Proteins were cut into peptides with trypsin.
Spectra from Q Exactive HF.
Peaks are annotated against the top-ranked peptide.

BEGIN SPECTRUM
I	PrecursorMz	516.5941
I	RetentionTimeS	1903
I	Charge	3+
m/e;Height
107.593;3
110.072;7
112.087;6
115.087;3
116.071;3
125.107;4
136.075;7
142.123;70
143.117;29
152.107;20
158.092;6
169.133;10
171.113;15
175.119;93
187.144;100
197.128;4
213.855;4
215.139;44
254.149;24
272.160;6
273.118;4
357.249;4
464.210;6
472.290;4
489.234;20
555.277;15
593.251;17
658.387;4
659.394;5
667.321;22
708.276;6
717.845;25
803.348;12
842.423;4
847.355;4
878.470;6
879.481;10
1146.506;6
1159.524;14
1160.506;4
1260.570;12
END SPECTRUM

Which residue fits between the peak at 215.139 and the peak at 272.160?
The separation is 57.021, consistent with glycine (G) at residue mass 57.021.

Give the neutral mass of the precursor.
It comes to 1546.760 Da, via (m/z − 1.00728) × 3.

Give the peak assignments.
| m/z | ion |
|---|---|
| 112.09 | immonium R-NH3 |
| 143.12 | int(GI-CO) |
| 158.09 | y1-NH3+ |
| 171.11 | int(GI) |
| 175.12 | y1+ |
| 187.14 | a2+ |
| 197.13 | b2-H2O+ |
| 215.14 | b2+ |
| 254.15 | b3-H2O+ |
| 272.16 | b3+ |
| 273.12 | y2-NH3+ |
| 464.21 | y4+ |
| 489.23 | y8++ |
| 593.25 | y5+ |
| 667.32 | y12++ |
| 708.28 | y6+ |
| 717.85 | y13++ |
| 847.36 | y7-NH3+ |
| 1146.51 | y10-NH3+ |

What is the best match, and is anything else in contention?
ITGIADIRDESSDR
Confidence: 99%
Competing matches: none